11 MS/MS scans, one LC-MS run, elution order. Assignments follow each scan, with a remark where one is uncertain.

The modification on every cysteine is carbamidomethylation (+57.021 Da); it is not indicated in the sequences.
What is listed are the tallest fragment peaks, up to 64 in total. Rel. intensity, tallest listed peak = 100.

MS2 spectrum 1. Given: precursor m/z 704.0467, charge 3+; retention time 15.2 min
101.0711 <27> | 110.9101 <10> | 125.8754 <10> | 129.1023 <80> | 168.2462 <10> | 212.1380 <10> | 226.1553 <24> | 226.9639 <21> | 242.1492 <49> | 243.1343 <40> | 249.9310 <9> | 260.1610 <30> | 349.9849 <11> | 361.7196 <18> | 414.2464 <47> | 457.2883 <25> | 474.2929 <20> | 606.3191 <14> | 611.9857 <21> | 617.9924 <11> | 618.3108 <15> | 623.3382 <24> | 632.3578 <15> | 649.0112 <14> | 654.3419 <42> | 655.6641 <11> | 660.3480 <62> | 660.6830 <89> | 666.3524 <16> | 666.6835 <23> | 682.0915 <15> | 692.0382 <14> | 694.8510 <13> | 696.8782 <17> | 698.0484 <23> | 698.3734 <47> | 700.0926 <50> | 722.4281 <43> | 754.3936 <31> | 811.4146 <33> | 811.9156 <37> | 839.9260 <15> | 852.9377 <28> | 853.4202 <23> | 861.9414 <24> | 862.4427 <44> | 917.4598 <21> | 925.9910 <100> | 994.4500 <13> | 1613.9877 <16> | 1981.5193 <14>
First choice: ATRKPPAPKSTQEN[+0.9840]NTKQL (confidence 90%) / ATRKPPAPKSTQENN[+0.9840]TKQL (confidence 5%)
Precursor error: +0.2 ppm
Matched intensity: 50%
Interpreted peaks under the best match: 101.07 Imm-Q, 242.15 y2-H2O+, 243.13 y2-NH3+, 260.16 y2+, 361.72 b7++, 457.29 b4+, 474.29 b9++, 632.36 b12++, 694.85 y12++, 696.88 b13++, 698.05 precursor-H2O+++, 698.37 precursor-NH3+++, 722.43 b7+, 754.39 b14++, 811.41 b15++, 811.92 b15++ iso1, 852.94 b16-H2O++, 853.42 b16-NH3++, 861.94 b16++, 862.44 b16++ iso1, 917.46 b17-NH3++, 925.99 b17++

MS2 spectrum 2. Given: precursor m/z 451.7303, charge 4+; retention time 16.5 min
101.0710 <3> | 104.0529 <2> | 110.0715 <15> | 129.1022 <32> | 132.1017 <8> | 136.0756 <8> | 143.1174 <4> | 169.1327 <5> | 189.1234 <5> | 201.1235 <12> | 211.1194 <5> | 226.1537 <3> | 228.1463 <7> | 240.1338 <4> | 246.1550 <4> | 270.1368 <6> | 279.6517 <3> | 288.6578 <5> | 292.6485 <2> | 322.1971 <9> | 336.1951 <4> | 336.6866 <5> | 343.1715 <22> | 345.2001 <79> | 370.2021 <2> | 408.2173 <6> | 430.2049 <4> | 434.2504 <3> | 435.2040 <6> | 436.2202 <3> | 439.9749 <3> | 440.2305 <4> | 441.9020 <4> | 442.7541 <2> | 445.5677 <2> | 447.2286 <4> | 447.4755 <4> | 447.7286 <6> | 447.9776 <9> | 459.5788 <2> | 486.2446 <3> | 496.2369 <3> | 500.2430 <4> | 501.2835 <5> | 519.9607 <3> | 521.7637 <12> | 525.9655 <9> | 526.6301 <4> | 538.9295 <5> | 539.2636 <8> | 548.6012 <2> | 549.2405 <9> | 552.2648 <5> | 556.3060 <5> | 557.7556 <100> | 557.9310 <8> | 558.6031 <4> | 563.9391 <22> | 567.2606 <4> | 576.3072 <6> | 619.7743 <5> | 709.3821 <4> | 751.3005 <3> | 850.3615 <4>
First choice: RGPGQSRMEDTRDKGL with an M+1 precursor (confidence 90%)
Matched intensity: 44%
Interpreted peaks: 101.07 Imm-Q, 104.05 Imm-M, 132.10 y1+, 189.12 y2+, 336.20 y6-H2O++, 336.69 y6-NH3++, 345.20 y6++, 370.20 b7++, 500.24 b9++, 538.93 b14+++, 539.26 b14+++ iso1, 549.24 b10-NH3++, 557.76 b10++, 557.93 b15+++

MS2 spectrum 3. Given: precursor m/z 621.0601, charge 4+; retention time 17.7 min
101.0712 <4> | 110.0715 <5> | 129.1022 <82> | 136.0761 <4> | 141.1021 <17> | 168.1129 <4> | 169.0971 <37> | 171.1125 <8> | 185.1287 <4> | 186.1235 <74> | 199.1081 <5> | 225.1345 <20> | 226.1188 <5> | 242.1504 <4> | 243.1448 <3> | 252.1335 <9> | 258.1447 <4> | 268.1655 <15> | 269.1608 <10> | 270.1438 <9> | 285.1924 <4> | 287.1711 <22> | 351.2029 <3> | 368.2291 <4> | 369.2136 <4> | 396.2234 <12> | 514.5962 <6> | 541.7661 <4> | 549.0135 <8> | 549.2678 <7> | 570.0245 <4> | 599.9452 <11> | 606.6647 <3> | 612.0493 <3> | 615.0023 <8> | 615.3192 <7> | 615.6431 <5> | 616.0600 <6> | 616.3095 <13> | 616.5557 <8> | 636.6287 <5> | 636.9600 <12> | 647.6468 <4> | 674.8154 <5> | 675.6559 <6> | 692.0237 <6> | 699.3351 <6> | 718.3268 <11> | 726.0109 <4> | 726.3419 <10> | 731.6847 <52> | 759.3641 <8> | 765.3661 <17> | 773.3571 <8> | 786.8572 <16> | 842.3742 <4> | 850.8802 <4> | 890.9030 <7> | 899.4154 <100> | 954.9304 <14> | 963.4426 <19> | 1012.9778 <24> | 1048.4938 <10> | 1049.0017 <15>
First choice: GKTPAVQPQHSHESVRRDTDAY with an M+2 precursor (confidence 99%)
Matched intensity: 70%
Interpreted peaks: 101.07 Imm-Q, 110.07 Imm-H, 136.08 Imm-Y, 168.11 b2-H2O+, 169.10 b2-NH3+, 171.11 internal AV, 186.12 b2+, 199.11 internal TP, 226.12 internal QP, 268.17 internal PAV, 269.16 b3-H2O+, 270.14 b3-NH3+, 287.17 b3+, 369.21 internal TPAV, 396.22 internal PAVQ, 541.77 y9++, 549.01 y19++++, 549.27 y19++++ iso1, 599.95 y15+++, 616.06 precursor-H2O++++, 616.31 precursor-H2O++++ iso1, 616.56 precursor-H2O++++ iso2, 674.82 y11++, 675.66 y17+++, 699.34 y18+++, 718.33 y12++, 731.68 y19+++, 765.37 y20+++, 786.86 y13++, 842.37 y14-NH3++, 850.88 y14++, 890.90 y15-NH3++, 899.42 y15++, 954.93 y16-NH3++, 963.44 y16++, 1012.98 y17++, 1048.49 y18++, 1049.00 y18++ iso1

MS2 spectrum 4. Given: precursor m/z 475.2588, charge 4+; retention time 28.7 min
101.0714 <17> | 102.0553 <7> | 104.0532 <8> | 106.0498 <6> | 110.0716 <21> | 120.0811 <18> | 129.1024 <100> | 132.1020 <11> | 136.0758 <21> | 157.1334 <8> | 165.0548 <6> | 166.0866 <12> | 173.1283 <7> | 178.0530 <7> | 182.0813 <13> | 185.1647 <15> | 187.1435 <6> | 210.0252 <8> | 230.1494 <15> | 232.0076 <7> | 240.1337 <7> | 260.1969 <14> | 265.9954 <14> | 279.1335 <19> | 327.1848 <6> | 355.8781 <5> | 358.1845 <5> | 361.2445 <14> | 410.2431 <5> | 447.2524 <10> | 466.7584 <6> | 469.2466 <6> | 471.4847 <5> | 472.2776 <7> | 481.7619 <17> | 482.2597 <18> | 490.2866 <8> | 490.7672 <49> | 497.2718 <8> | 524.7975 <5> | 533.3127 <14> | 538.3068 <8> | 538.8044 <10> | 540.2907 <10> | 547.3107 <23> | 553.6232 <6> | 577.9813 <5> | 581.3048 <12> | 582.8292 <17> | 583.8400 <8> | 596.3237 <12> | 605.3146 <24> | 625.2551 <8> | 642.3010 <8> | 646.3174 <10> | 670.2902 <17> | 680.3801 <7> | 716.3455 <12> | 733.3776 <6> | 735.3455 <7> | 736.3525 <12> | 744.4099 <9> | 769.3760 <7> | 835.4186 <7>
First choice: KQKSAHVNSLAQDETKL with an M+1 precursor (confidence 99%)
Matched intensity: 42%
Interpreted peaks: 101.07 Imm-Q, 102.06 Imm-E, 110.07 Imm-H, 120.08 b2-H2O++, 132.10 y1+, 240.13 b2-NH3+, 260.20 y2+, 358.18 y6-H2O++, 361.24 y3+, 447.25 b8++, 472.28 y4-H2O+, 481.76 b9-H2O++, 482.26 b9-NH3++, 490.29 y4+, 490.77 b9++, 538.31 b10-H2O++, 538.80 b10-H2O++ iso1, 547.31 b10++, 582.83 b11++, 605.31 y5+, 680.38 b6+, 716.35 y6-NH3+, 733.38 y6+

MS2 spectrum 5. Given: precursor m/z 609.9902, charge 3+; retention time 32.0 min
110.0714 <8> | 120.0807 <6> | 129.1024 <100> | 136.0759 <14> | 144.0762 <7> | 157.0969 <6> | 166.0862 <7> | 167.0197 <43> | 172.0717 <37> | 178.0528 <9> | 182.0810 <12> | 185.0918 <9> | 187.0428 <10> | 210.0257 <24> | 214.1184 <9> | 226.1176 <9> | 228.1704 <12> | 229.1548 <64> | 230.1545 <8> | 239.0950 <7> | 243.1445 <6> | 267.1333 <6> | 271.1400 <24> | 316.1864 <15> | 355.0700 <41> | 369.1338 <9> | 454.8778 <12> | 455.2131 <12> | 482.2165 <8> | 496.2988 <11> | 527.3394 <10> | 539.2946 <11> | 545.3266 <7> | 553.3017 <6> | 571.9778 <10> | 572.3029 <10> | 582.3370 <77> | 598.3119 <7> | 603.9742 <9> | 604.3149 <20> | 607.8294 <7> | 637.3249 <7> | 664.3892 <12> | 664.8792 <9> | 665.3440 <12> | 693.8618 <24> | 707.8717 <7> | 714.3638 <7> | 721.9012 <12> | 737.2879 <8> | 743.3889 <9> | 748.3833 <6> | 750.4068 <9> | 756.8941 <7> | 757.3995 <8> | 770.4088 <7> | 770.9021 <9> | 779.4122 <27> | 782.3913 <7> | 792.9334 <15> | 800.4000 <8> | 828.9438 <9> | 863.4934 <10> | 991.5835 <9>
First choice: NGVDNN[+0.9840]KNKGQLTKSPL (confidence 30%) / NGVDNNKN[+0.9840]KGQLTKSPL (confidence 25%) / NGVDN[+0.9840]NKNKGQLTKSPL (confidence 25%) / NGVDNNKNKGQ[+0.9840]LTKSPL (confidence 5%) / other (confidence 15%)
Interpreted peaks under the best match: 144.08 a2+, 172.07 b2+, 229.15 y2+, 243.14 a3+, 271.14 b3+, 316.19 y3+, 545.33 y5+, 571.98 y16+++, 604.31 precursor-NH3+++, 664.88 y12++, 721.90 y13++, 748.38 b14-NH3++, 756.89 b14++, 757.40 b14++ iso1, 770.41 y14-H2O++, 770.90 y14-NH3++, 779.41 y14++, 800.40 b15++, 828.94 y15++

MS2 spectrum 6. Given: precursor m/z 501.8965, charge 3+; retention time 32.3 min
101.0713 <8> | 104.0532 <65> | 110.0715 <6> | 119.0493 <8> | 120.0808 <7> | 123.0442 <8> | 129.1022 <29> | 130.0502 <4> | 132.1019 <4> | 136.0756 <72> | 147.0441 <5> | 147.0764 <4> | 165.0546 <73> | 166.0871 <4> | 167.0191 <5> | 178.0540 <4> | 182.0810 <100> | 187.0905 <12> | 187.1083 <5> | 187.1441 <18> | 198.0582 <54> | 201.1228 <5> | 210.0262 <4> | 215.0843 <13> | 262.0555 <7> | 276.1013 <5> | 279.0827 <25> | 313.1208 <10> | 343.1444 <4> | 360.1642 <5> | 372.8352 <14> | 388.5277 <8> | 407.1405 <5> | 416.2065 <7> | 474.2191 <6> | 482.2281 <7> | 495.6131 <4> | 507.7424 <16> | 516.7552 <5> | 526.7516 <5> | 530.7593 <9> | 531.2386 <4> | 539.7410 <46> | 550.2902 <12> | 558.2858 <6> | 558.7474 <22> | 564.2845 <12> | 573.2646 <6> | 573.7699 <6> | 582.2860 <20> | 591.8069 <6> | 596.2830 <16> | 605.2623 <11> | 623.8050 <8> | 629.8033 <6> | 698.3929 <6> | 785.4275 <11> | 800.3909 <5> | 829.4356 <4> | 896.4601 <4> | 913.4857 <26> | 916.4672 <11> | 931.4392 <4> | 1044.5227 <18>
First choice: MM[+15.9949]QSGRKGADIMY (confidence 60%) / M[+15.9949]MQSGRKGADIMY (confidence 40%)
Interpreted peaks under the best match: 101.07 Imm-Q, 104.05 Imm-M, 136.08 Imm-Y, 182.08 y1+, 215.08 b2-CH4SO+, 279.08 b2+, 313.12 y2+, 343.14 b3-CH4SO+, 407.14 b3+, 482.23 b9++, 539.74 b10++, 596.28 b11++

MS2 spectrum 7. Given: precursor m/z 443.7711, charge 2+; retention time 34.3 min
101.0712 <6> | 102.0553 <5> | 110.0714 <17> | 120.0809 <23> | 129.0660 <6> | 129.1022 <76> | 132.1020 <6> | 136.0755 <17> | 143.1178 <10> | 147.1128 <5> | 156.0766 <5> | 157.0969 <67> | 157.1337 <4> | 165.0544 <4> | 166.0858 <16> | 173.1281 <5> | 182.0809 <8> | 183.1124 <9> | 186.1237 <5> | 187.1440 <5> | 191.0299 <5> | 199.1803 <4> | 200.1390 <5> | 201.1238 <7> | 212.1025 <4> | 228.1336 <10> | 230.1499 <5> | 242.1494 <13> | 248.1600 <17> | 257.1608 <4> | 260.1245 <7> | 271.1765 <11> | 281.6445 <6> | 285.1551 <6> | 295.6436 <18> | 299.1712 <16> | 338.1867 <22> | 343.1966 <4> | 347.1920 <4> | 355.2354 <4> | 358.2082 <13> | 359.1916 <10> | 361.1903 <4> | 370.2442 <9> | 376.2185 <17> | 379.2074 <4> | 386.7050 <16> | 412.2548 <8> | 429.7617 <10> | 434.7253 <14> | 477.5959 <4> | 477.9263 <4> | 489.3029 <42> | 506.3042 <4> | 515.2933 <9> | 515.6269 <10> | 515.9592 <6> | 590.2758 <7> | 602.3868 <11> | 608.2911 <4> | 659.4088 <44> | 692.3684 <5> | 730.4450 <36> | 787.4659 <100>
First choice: VGAGIIQTK (confidence 99%)
Precursor error: -0.8 ppm
Matched intensity: 61%
Interpreted peaks: 101.07 Imm-Q, 129.07 internal GA, 129.10 a2+, 147.11 y1+, 157.10 b2+, 200.14 a3+, 228.13 b3+, 230.15 y2-H2O+, 242.15 internal IQ, 248.16 y2+, 257.16 a4+, 285.16 b4+, 299.17 internal GAGI, 343.20 internal IQT, 355.24 internal IIQ, 358.21 y3-H2O+, 359.19 y3-NH3+, 376.22 y3+, 412.25 internal GIIQ, 489.30 y4+, 602.39 y5+, 659.41 y6+, 730.45 y7+, 787.47 y8+

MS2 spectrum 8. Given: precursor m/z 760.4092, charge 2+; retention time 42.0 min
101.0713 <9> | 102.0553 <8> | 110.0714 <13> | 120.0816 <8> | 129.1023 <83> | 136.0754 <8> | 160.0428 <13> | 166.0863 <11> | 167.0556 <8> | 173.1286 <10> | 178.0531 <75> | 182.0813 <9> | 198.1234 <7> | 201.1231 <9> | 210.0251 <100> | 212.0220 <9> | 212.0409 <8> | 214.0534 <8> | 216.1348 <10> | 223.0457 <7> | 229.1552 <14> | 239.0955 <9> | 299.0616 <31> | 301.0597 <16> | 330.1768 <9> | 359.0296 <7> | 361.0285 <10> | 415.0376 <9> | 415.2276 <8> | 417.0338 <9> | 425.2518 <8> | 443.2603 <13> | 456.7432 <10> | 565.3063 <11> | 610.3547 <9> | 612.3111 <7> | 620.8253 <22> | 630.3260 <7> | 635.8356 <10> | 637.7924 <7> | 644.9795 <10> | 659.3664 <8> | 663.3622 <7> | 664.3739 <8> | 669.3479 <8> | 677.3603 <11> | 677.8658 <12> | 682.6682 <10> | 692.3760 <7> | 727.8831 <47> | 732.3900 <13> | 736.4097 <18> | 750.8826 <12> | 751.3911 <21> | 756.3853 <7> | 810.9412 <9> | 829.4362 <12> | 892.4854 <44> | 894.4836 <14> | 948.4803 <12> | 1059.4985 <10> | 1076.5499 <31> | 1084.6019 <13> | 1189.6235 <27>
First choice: NSKLQQQREQIF with an M+1 precursor (confidence 99%)
Matched intensity: 22%
Interpreted peaks: 101.07 Imm-Q, 102.06 Imm-E, 120.08 Imm-F, 166.09 y1+, 330.18 b3+, 425.25 b4-H2O+, 443.26 b4+, 612.31 b10-NH3++, 620.83 b10++, 659.37 y10++, 677.36 b11++, 677.87 b11++ iso1, 692.38 y5+, 751.39 precursor-NH3++, 948.48 y7+, 1076.55 y8+, 1189.62 y9+

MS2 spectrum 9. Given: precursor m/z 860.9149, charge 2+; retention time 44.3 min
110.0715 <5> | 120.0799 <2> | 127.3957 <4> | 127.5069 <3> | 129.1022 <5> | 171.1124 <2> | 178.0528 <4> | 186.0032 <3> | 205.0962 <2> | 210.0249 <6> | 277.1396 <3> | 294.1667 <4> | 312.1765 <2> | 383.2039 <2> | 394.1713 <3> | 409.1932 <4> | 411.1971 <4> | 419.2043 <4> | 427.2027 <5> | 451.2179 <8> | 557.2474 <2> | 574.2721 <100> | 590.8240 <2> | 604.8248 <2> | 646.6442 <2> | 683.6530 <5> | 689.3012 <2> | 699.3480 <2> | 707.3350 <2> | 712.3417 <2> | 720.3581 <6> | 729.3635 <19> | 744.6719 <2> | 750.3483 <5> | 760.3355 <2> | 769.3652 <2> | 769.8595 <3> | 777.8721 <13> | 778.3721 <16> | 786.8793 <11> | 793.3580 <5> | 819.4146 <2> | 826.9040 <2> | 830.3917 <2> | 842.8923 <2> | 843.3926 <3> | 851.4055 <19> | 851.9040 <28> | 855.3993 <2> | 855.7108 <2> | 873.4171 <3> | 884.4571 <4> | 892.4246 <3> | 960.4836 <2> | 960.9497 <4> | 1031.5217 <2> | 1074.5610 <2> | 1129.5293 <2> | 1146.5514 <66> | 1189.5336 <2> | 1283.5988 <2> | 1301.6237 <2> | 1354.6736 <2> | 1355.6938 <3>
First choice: FDRQSNVIADHRDF with an M+1 precursor (confidence 99%)
Matched intensity: 73%
Interpreted peaks: 110.07 Imm-H, 120.08 Imm-F, 294.17 internal HR, 409.19 internal DHR, 419.20 b3+, 557.25 y4-NH3+, 574.27 y4+, 689.30 y5+, 720.36 b12++, 729.36 y12++, 760.34 y6+, 769.37 b13-NH3++, 777.87 b13++, 778.37 y13-NH3++, 786.88 y13++, 851.41 precursor-H2O++, 851.90 precursor-NH3++, 855.40 y7-H2O+, 873.42 y7+, 960.48 b8+, 1031.52 b9+, 1129.53 b10-NH3+, 1146.55 b10+, 1283.60 b11+, 1301.62 y11+

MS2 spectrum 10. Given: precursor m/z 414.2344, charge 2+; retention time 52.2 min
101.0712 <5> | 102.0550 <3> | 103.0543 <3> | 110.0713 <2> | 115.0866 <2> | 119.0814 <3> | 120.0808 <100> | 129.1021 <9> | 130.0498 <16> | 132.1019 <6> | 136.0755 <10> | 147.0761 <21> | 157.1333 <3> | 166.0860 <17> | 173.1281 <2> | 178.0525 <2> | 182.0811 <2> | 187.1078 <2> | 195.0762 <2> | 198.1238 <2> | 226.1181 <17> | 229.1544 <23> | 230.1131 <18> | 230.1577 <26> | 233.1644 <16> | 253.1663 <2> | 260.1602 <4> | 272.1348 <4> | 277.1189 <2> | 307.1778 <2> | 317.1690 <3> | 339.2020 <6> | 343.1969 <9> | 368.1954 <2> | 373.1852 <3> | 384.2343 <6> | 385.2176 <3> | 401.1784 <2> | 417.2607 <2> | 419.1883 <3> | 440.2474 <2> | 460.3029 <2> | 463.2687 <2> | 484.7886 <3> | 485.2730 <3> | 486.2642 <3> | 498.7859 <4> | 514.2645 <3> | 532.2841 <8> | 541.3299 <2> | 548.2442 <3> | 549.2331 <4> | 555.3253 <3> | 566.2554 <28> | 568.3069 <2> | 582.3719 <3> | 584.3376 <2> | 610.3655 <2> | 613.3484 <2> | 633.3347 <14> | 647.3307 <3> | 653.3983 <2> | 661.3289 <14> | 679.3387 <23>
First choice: TQIPQIQ (confidence 70%) / ATAVPAGLGA (confidence 15%) / other (confidence 15%)
Interpreted peaks under the best match: 101.07 Imm-Q, 130.05 y1-NH3+, 147.08 y1+, 230.11 b2+, 260.16 y2+, 343.20 b3+, 440.25 b4+, 485.27 y4+, 568.31 b5+

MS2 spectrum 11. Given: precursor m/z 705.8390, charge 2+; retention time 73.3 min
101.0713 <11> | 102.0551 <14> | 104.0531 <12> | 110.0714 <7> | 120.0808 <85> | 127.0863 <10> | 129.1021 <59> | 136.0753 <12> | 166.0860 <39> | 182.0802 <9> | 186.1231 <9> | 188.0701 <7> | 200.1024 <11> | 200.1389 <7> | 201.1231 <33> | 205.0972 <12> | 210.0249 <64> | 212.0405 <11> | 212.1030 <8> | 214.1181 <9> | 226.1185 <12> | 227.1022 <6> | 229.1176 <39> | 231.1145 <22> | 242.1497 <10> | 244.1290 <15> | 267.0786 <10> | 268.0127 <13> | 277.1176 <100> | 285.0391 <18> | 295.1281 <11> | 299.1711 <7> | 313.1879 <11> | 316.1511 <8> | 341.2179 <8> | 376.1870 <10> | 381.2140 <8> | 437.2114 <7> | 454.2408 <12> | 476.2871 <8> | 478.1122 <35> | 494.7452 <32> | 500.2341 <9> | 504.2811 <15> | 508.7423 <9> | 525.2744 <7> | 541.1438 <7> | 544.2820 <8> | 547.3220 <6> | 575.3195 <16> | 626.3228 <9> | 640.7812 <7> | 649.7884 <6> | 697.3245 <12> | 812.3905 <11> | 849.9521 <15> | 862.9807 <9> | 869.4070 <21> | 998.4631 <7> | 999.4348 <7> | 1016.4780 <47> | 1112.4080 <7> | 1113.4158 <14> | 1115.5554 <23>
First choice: GPNGKATGEGFVEF with an M+1 precursor (confidence 99%)
Matched intensity: 39%
Interpreted peaks: 102.06 Imm-E, 120.08 Imm-F, 127.09 a2+, 166.09 y1+, 277.12 y2-H2O+, 295.13 y2+, 376.19 y3-H2O+, 437.21 b5-NH3+, 454.24 b5+, 500.23 b11-NH3++, 508.74 b11++, 525.27 b6+, 626.32 b7+, 812.39 b9+, 869.41 b10+, 998.46 b11-H2O+, 1016.48 b11+, 1115.56 b12+

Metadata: Biological source: Homo sapiens. Recorded for this sample: material: prefrontal cortex, sarkosyl-insoluble filament extract; clinical group: FTLD-TDP type C; extract: sarkosyl-insoluble, chymotrypsin digest; fraction: 2. For digestion, chymotrypsin was used. Instrument: Q Exactive Plus (fragmentation by HCD).